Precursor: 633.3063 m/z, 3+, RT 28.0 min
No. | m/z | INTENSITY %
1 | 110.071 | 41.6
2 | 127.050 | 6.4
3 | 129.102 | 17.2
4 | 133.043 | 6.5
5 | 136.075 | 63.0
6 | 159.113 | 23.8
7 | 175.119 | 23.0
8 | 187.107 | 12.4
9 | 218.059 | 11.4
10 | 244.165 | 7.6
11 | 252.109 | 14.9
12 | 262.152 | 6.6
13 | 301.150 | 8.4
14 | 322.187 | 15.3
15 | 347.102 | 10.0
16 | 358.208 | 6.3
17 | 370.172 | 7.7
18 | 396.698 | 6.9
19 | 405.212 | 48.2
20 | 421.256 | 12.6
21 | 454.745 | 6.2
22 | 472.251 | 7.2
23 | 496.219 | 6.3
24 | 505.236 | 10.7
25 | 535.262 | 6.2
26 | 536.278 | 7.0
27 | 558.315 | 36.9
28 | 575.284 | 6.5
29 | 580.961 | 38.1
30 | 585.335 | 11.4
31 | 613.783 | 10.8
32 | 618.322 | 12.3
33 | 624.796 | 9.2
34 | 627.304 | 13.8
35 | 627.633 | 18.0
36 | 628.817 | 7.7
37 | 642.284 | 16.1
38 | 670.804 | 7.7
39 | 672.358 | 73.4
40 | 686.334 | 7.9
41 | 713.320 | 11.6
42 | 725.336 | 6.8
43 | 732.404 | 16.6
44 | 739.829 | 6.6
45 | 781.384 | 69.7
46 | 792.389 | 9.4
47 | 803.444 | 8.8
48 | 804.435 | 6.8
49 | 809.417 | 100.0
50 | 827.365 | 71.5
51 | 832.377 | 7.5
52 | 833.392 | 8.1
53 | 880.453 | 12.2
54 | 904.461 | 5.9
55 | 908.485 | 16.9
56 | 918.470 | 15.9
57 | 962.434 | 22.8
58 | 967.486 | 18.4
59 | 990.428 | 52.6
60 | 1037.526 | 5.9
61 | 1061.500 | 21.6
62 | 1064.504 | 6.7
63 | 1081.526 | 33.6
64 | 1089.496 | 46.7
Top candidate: [+42.0106]-DNRVDANYVHNHVFR (0.45)
Ion assignments:
809.417: y6
672.358: y5
827.365: b7
136.075: Y immonium
990.428: b8
405.212: y6++
1089.496: b9
110.071: H immonium
580.961: y14+++
558.315: y4
175.119: y1
962.434: a8
1061.500: a9
627.633: precursor-NH3+++
908.485: y7
642.284: b5
322.187: y2
252.109: internal-HN
627.304: precursor-H2O+++
421.256: y3
713.320: b6
613.783: b10++
792.389: y6-NH3
686.334: y11++
670.804: b11++
628.817: y10++
536.278: y8++
396.698: y6-NH3++
454.745: y7++

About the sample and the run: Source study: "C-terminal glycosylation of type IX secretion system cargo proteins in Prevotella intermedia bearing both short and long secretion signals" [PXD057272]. Sample: Prevotella intermedia ATCC 25611 = DSM 20706. Enzyme used for proteolysis: trypsin. MS/MS acquired on Orbitrap Fusion Lumos.